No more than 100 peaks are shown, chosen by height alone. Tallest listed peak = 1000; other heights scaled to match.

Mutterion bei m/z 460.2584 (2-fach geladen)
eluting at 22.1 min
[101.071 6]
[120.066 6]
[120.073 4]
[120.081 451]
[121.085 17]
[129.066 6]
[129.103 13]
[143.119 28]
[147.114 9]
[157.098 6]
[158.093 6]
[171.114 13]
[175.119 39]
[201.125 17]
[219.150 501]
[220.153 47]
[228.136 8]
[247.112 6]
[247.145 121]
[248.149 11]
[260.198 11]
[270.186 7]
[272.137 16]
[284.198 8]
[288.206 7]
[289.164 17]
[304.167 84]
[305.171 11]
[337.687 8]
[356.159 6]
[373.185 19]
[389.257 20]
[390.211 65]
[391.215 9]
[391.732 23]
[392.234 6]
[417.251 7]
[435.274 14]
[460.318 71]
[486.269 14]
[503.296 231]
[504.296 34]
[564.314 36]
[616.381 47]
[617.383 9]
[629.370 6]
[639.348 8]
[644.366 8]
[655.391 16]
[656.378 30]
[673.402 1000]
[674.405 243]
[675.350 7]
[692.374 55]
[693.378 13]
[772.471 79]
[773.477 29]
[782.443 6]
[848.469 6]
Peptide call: AGVQEFLR - 99%
PTMs: none; Theoretical neutral mass: 918.4923 Da; Mass error: +10.8 ppm; Explained intensity: 19%; Protein's organism: Acididesulfobacillus acetoxydans; Observed mass: 918.502 Da; Residues the ladder does not order: none
Ions assigned: a2+ 101.071 | F immonium 120.081 | F immonium isotope 121.085 | b2+ 129.066 | y1-NH3+ 158.093 | y1+ 175.119 | b3+ 228.136 | y2+ 288.206 | y5-H2O++ 337.687 | y3+ 435.274 | y4+ 564.314 | y5-NH3+ 675.350 | y5+ 692.374 | y5+ isotope 693.378 | y7+ 848.469
Likely co-fragmented peptide: FVGILTNR (2+, m/z 460.27): b2+ 247.145 | y2+ 289.164 | b3+ 304.167 | y3+ 390.211 | b4+ 417.251 | y4+ 503.296 | y5+ 616.381 | y6+ 673.402 | y7+ 772.471

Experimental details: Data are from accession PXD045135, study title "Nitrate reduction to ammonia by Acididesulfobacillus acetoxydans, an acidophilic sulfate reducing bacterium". Sample species: Acididesulfobacillus acetoxydans. Sample details: strain: DSM 29876; material: cells; medium: anoxic basal medium with glycerol and yeast extract; time: mid-exponential phase; treatment: nitrate as electron acceptor (20 mM nitrate). Proteins were digested with trypsin. Instrument used: Orbitrap Exploris 480. Fragmentation used: HCD.